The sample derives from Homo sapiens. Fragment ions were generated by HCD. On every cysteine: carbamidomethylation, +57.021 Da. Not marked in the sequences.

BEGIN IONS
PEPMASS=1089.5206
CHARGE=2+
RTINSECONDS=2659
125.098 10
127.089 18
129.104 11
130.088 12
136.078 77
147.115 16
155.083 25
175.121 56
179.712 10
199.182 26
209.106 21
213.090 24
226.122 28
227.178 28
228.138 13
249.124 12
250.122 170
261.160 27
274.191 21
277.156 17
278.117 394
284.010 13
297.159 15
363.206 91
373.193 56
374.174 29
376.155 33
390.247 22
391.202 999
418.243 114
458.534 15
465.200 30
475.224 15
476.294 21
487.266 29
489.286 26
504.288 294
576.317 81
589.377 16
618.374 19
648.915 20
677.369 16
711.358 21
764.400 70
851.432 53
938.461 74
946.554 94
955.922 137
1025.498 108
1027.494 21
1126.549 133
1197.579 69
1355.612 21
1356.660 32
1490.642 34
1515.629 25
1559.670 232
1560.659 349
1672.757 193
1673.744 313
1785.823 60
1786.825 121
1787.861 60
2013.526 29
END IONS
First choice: YLILCCSAATSSSSTSAGSVR - 99%
Modified residues: only the fixed ones; Chemical formula: C88H148N26O34S2; Theoretical neutral mass: 2177.0093 Da; Precursor error: +8.0 ppm; Intensity explained: 18%; Bonds covered: 14 of 20; Species: Homo sapiens; Order taken from the database: Y1-L2, L4-A8, G18-S19
Fragment matches:
136.08: Imm-Y
175.12: y1
274.19: y2
277.16: b2
390.25: b3
418.24: y4
489.29: y5
576.32: y6
677.37: y7
764.40: y8
851.43: y9
938.46: y10
1025.50: y11
1126.55: y12
1197.58: y13